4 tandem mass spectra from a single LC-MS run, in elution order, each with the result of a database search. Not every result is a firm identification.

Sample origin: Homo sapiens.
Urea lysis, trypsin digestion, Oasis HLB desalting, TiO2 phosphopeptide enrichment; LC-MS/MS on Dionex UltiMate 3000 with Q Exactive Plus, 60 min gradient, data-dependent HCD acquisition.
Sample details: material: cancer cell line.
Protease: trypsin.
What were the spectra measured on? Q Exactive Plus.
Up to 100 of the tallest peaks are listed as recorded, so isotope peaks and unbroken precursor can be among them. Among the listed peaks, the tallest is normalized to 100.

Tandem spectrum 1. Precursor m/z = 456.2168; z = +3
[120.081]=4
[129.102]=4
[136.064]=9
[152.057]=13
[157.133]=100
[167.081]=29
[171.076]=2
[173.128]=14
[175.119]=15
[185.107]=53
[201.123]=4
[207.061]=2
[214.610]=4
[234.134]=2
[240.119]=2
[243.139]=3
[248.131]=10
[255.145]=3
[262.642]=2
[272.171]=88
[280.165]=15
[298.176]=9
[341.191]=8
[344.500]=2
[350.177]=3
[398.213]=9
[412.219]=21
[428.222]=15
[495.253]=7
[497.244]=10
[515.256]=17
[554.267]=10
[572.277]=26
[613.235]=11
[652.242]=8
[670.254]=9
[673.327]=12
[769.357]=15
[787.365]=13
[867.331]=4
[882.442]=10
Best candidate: ALPSLNTGSSS(+79.97)PR (95%)
Chemical formula: C53H92N17O23P; Error: -0.3 ppm
Annotation: a2 at 157.133 | internal-SL-CO at 173.128 | y1 at 175.119 | internal-SL at 201.123 | y2-NH3 at 255.145 | y2 at 272.171 | internal-LPS-H2O at 280.165 | internal-LPS at 298.176 | y3-H3PO4 at 341.191 | internal-PSLN at 412.219 | y4-H3PO4 at 428.222 | y5-H3PO4 at 515.256 | y6-H3PO4 at 572.277 | y5 at 613.235 | y6-H2O at 652.242 | y6 at 670.254 | y7-H3PO4 at 673.327 | y8-H3PO4 at 787.365 | y8-H2O at 867.331

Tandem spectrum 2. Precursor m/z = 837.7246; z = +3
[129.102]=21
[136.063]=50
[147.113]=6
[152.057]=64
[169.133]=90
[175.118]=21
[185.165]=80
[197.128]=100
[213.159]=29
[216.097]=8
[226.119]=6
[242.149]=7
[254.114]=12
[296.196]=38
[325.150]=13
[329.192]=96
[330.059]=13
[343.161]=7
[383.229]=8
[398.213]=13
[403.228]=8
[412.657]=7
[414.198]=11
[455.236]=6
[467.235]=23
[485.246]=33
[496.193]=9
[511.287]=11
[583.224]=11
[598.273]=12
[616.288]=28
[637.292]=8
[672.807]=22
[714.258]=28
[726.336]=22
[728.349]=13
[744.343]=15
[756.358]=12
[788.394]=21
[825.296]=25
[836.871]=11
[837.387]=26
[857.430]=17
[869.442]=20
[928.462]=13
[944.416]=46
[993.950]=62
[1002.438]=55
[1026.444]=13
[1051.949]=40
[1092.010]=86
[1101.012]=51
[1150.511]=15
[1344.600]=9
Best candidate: IVPVVSQSEC(+57.02)KEEALQMSS(+79.97)PGR (90%)
Chemical formula: C101H172N29O39PS2; Error: -1.1 ppm; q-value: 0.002
Annotation: internal-VP-CO at 169.133 | y1 at 175.118 | a2 at 185.165 | internal-VP at 197.128 | b2 at 213.159 | internal-SQ at 216.097 | internal-LQ at 242.149 | internal-VPV at 296.196 | y3 at 329.192 | internal-PVVS at 383.229 | y4-H3PO4 at 398.213 | y7-H2O++ at 412.657 | y5-H3PO4 at 485.246 | y4 at 496.193 | internal-PVVSQ at 511.287 | y5 at 583.224 | y6-H3PO4 at 616.288 | y6 at 714.258 | y7-H3PO4 at 744.343 | y7-NH3 at 825.296 | y8-H3PO4 at 857.430 | y9-H3PO4 at 928.462 | y9 at 1026.444 | y18++ at 1051.949 | b19++ at 1092.010 | y20-H3PO4++ at 1101.012

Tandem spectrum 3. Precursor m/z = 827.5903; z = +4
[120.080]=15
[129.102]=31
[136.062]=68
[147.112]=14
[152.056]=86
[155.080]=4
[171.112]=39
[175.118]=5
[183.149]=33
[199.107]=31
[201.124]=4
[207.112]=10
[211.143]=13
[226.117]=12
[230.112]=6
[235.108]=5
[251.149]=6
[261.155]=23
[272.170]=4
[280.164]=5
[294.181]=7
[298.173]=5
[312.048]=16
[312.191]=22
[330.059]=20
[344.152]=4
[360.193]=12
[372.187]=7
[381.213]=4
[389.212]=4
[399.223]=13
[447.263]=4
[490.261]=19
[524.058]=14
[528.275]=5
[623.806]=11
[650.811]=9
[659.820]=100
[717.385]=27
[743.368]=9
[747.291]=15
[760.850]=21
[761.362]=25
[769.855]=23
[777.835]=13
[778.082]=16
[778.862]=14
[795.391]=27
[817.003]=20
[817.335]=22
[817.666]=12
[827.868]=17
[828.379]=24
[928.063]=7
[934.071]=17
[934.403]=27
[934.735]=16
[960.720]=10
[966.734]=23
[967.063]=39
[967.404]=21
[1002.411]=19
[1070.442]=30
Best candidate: TPLSFTNPLHS(+79.97)DDS(+79.97)DSDERNSDGAVTQNK (60%) / TPLSFT(+79.97)NPLHS(+79.97)DDSDSDERNSDGAVTQNK (5%) / TPLSFT(+79.97)NPLHSDDS(+79.97)DSDERNSDGAVTQNK (5%)
The fragments leave the site open.
Annotation, assuming the first: imm F at 120.080 | y1-H2O at 129.102 | y1 at 147.112 | a2 at 171.112 | b2 at 199.107 | y2 at 261.155 | internal-PLS-H2O at 280.164 | b3-H2O at 294.181 | internal-PLS at 298.173 | b3 at 312.191 | y3-NH3 at 372.187 | b4-H2O at 381.213 | y3 at 389.212 | b4 at 399.223 | y4 at 490.261 | b5-H2O at 528.275 | y12-H2O++ at 650.811 | y12++ at 659.820 | y7 at 717.385 | b7-H2O at 743.368 | y14++ at 760.850

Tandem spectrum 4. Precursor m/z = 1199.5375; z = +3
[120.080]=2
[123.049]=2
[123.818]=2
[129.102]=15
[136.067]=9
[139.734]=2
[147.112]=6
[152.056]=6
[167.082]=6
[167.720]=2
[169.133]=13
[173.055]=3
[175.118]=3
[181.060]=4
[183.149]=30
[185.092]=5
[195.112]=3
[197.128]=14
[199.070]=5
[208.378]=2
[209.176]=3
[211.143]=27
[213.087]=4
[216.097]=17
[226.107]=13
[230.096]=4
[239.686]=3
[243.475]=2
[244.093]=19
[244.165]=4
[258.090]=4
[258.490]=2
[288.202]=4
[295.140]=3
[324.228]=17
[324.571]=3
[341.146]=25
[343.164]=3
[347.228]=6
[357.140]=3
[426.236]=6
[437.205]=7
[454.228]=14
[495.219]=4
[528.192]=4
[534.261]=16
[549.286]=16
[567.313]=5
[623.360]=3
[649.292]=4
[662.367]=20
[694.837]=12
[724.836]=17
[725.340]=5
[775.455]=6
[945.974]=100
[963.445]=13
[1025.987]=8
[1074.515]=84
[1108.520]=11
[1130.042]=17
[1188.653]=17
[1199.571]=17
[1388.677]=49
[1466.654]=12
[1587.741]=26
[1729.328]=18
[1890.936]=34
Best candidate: NEPIIIS(+79.97)DDDEQPC(+57.02)PGSDTSSAHYIILSDSLK (90%)
Chemical formula: C149H235N38O61PS; Error: -0.2 ppm; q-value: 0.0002
Annotation: y1-H2O at 129.102 | y1 at 147.112 | internal-PI-CO at 183.149 | internal-PI at 211.143 | a2 at 216.097 | internal-PC(+57.02)-CO at 230.096 | b2 at 244.093 | internal-PC(+57.02) at 258.090 | internal-PII at 324.228 | b3 at 341.146 | y3 at 347.228 | internal-PGSD at 357.140 | a4 at 426.236 | b4-NH3 at 437.205 | b4 at 454.228 | y5 at 549.286 | b5 at 567.313 | y6 at 662.367 | y7 at 775.455 | y18++ at 945.974 | y19++ at 1025.987 | y20++ at 1074.515 | y10 at 1188.653 | y27-H3PO4++ at 1466.654 | y18 at 1890.936